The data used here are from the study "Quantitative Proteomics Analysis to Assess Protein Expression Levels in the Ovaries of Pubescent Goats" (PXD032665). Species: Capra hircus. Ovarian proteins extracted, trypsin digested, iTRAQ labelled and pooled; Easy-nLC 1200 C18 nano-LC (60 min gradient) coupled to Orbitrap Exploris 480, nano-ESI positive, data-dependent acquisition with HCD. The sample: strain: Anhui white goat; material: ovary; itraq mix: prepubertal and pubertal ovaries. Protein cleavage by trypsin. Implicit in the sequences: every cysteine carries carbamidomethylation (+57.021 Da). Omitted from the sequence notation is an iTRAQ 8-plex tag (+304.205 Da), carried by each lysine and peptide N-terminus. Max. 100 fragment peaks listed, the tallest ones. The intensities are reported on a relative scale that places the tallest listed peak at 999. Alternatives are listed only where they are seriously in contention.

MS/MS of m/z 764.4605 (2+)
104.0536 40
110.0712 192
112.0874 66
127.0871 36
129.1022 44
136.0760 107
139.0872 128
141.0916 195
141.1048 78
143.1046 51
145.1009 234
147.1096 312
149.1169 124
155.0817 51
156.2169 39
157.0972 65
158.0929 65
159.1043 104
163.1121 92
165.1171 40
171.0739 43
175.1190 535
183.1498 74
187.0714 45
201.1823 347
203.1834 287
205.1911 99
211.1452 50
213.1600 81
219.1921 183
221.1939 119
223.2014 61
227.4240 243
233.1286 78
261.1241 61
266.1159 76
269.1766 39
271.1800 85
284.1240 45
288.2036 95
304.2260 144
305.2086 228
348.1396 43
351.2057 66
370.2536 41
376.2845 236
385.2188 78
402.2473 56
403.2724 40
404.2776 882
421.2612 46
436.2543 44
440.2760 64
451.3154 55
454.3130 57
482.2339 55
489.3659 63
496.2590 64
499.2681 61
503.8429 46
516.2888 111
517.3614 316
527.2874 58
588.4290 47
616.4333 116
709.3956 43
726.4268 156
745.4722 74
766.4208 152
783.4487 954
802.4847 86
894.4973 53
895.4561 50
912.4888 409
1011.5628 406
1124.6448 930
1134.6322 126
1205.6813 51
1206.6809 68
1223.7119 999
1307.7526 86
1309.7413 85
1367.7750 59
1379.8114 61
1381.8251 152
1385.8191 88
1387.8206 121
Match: VLVEGPLNNLR [99%]
Mods: only the fixed ones; Chemical formula: C61[13C]7H118N19[15N]O19; Calculated monoisotopic mass: 1526.9087 Da; Error: -1.5 ppm; Matched intensity: 49%; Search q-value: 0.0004; Residues the ladder does not order: P6-L7
Peak labels: 112.09 -> Imm-R-NH3; 127.09 -> internal GP-CO; 155.08 -> internal GP; 158.09 -> y1-NH3; 175.12 -> y1; 183.15 -> internal PL-CO; 187.07 -> internal EG; 211.15 -> internal PL; 213.16 -> internal LV; 266.12 -> internal EGP-H2O; 271.18 -> y2-NH3; 284.12 -> internal EGP; 288.20 -> y2; 376.28 -> a1; 385.22 -> y3-NH3; 402.25 -> y3; 404.28 -> b1; 489.37 -> a2; 499.27 -> y4-NH3; 516.29 -> y4; 517.36 -> b2; 616.43 -> b3; 709.40 -> y6-NH3; 726.43 -> y6; 745.47 -> b4; 766.42 -> y7-NH3; 783.45 -> y7; 895.46 -> y8-NH3; 912.49 -> y8; 1011.56 -> y9; 1124.64 -> y10